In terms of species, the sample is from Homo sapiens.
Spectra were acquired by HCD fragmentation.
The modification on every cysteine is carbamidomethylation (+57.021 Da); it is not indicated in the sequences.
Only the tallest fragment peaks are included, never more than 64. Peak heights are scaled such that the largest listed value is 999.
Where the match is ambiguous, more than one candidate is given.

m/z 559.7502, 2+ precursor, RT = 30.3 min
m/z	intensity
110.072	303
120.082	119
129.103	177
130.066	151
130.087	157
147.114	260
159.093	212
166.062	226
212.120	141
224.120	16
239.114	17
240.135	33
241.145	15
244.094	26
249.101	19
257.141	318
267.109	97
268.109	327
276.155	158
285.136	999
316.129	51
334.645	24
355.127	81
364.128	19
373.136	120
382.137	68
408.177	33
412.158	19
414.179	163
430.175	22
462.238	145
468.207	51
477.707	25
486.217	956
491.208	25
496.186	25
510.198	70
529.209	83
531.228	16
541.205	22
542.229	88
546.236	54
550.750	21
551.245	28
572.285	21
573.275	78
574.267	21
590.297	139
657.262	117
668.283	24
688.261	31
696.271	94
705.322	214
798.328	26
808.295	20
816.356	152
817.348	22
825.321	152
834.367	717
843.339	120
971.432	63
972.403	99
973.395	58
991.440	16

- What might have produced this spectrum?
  {"FHEDQWEK": 0.99}

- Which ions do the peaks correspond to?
  imm. H 110.072, imm. F 120.082, y1-H2O 129.103, y1-NH3 130.087, y1 147.114, imm. W 159.093, internal HE-CO 239.114, internal DQ 244.094, internal HE-H2O 249.101, a2 257.141, internal HE 267.109, y2 276.155, b2 285.136, internal WE 316.129, internal EDQ-H2O 355.127, internal HED-H2O 364.128, internal EDQ 373.136, internal HED 382.137, b3 414.179, internal DQW 430.175, y3 462.238, y7-NH3²⁺ 477.707, y7²⁺ 486.217, internal HEDQ 510.198, b4 529.209, precursor-H2O²⁺ 550.750, precursor-NH3²⁺ 551.245, y4-H2O 572.285, y4-NH3 573.275, y4 590.297, b5 657.262, y5 705.322, y6-H2O 816.356, y6-NH3 817.348, y6 834.367, b6 843.339, y7 971.432

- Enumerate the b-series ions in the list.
  b2, b3, b4, b5 and b6.

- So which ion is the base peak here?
  That peak, m/z 285.136, is b2: the first 2 residues (FH), charge 1+.